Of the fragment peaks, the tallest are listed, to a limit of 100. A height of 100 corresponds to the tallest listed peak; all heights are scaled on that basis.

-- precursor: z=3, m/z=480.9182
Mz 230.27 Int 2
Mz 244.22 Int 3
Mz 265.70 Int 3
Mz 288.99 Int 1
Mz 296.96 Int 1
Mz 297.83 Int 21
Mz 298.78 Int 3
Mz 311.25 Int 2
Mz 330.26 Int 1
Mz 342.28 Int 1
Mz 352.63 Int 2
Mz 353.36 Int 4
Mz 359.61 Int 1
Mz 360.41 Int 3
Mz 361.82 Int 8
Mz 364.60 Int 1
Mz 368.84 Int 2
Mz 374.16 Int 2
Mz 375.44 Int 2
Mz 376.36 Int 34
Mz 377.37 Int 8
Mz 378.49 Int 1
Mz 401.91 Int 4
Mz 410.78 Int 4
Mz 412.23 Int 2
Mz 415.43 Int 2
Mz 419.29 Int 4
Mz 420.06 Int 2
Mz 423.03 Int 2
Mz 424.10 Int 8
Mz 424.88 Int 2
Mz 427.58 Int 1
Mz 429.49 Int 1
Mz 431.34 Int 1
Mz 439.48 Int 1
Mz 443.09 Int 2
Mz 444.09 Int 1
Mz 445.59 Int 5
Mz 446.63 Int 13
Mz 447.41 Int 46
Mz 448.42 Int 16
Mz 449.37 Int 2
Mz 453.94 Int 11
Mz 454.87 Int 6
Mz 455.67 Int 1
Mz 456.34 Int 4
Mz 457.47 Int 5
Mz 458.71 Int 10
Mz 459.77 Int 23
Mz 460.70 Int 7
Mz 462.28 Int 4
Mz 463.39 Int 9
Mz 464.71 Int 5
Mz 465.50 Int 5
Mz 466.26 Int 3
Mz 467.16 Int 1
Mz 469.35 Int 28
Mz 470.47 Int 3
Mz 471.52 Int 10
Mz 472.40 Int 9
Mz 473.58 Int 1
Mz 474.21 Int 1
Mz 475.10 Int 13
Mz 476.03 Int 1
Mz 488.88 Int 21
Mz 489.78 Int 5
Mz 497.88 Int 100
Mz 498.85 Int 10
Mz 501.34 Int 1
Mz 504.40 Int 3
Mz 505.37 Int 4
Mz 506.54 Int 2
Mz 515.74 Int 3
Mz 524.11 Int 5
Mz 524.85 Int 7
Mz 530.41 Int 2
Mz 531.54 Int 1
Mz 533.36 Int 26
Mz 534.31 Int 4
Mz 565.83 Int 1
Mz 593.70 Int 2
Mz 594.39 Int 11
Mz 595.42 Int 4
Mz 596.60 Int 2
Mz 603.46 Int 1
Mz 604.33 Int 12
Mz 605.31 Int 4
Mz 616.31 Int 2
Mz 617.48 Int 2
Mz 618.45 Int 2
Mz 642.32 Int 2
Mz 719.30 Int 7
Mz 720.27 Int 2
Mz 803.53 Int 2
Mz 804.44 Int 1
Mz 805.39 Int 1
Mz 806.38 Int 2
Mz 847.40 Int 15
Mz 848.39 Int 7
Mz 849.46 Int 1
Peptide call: (tmt)-GSTEDQM(ox)AK(tmt)
Probability: 0.99
Chemical formula: C53[13C]8H103N13[15N]2O22S
Monoisotopic mass: 1439.7332 Da
Bonds covered: 6 of 8
Protein match: Plasminogen activator inhibitor 2 (SERPINB2, P05120)
Location: 48-56
Taxon: Homo sapiens
Neutral mass: 1439.733 Da
Stretches of unproven order: G1-S2, T3-E4
Explained peaks: y1 at 376.36; y2 at 447.41; y3 at 594.39; y3++ at 297.83; y4++ at 361.82; y5++ at 419.29; b2 at 374.16; b4 at 604.33; b5 at 719.30; b6 at 847.40; b6++ at 424.10; b7++ at 497.88; b8++ at 533.36; b7-H2O++ at 488.88; y1 isotope at 377.37; y2 isotope at 448.42; y3 isotope at 595.42; b4 isotope at 605.31; b5 isotope at 720.27; b6 isotope at 848.39

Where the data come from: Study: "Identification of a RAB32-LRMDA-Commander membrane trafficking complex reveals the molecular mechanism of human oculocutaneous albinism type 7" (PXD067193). organism=Homo sapiens. Sample details: material: GFP-trap pulldown from cultured cells; treatment: GFP-trap pull-down; method: TMT 10plex, high-pH fractionated, SPS-MS3, Proteome Discoverer result file. Cleaved with trypsin. Spectra were acquired by CID fragmentation. Expect fragment mass errors of up to 0.5 m/z.